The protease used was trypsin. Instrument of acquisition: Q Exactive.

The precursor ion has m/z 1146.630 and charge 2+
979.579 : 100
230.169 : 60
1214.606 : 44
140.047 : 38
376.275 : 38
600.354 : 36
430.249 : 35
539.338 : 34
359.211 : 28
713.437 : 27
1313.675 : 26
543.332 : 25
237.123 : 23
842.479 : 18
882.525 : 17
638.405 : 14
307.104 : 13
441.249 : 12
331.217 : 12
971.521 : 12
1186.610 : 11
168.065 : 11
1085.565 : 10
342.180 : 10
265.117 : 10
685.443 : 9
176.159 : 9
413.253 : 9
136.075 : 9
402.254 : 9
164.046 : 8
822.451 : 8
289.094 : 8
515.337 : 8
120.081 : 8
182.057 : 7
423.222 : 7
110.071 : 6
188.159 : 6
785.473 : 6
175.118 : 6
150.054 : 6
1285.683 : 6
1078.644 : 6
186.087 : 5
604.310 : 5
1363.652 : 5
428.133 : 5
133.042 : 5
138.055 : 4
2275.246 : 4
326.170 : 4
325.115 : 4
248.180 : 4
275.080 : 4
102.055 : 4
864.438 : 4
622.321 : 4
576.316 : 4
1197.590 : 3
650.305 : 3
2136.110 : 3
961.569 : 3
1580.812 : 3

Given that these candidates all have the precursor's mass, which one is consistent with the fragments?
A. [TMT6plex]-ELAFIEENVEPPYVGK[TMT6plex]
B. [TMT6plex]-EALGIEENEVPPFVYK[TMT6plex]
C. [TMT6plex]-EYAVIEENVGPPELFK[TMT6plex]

Chosen: B ([TMT6plex]-EALGIEENEVPPFVYK[TMT6plex]). Matched b and y ions by option: 3 for A, 17 for B and 2 for C.

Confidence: 0.99
Peak identities:
m/z 376.275: y1
m/z 539.338: y2
m/z 638.405: y3
m/z 785.473: y4
m/z 882.525: y5
m/z 979.579: y6
m/z 1078.644: y7
m/z 359.211: b1
m/z 430.249: b2
m/z 543.332: b3
m/z 600.354: b4
m/z 713.437: b5
m/z 842.479: b6
m/z 971.521: b7
m/z 1085.565: b8
m/z 1214.606: b9
m/z 1313.675: b10
m/z 1197.590: b9-17
m/z 331.217: a1
m/z 402.254: a2
m/z 515.337: a3
m/z 685.443: a5
m/z 1186.610: a9
m/z 1285.683: a10
m/z 326.170: EVP internal
m/z 342.180: PPF internal
m/z 423.222: EVPP internal
m/z 441.249: VPPF internal
m/z 604.310: PPFVY internal
m/z 102.055: imm E
m/z 120.081: imm F
m/z 136.075: imm Y
m/z 230.169: whole tag